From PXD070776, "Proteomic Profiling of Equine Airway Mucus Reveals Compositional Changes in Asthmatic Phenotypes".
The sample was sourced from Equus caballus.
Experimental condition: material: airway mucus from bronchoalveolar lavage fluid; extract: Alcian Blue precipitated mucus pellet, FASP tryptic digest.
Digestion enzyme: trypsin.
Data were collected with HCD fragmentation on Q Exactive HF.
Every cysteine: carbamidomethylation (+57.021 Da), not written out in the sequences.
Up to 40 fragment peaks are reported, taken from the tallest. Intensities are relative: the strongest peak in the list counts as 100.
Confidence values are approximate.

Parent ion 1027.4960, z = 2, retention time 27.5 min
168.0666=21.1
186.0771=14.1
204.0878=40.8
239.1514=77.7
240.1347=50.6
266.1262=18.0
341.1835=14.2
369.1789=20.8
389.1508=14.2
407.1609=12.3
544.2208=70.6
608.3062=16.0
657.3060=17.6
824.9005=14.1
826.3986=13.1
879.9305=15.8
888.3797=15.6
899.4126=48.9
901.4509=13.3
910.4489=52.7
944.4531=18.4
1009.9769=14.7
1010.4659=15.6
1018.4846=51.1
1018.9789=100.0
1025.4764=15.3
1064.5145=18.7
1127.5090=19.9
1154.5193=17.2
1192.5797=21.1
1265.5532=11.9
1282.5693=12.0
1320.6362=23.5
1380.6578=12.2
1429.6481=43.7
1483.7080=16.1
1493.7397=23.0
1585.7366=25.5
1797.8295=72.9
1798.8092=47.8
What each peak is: y3 +QEM = 407.1609, y4 +H = 544.2208, y5 +I = 657.3060, y8 +GPV = 910.4489, y9 +D = 1025.4764, y10 +E = 1154.5193, y11 +Q = 1282.5693, y12 +F = 1429.6481, y14 +GV = 1585.7366, y16 +PD = 1797.8295, y16^2+ = 899.4126, y3-H2O = 389.1508, y11-NH3 = 1265.5532, b2-H2O = 239.1514, b2-NH3 = 240.1347, b6-NH3 = 608.3062, b10-NH3 = 1127.5090, b13-NH3 = 1380.6578, b14-NH3 = 1493.7397, b16-NH3^2+ = 879.9305, b17-NH3^2+ = 944.4531, prec-H2O^2+ = 1018.4846, prec-NH3^2+ = 1018.9789, internal HQ = 266.1262, internal KPD = 341.1835, internal PDGV = 369.1789
Call: QKPDGVFQEDGPVIHQEM, probability 0.99
Mods: none
Monoisotopic mass: 2052.9575 Da
Precursor mass error: +9.7 ppm
Share of listed intensity explained: 75%
Bonds covered: 10 of 17
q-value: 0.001
Protein match: Complement C3 (C3, A0A9L0RG95)
Protein positions: 1185-1202
Measured neutral mass: 2052.977 Da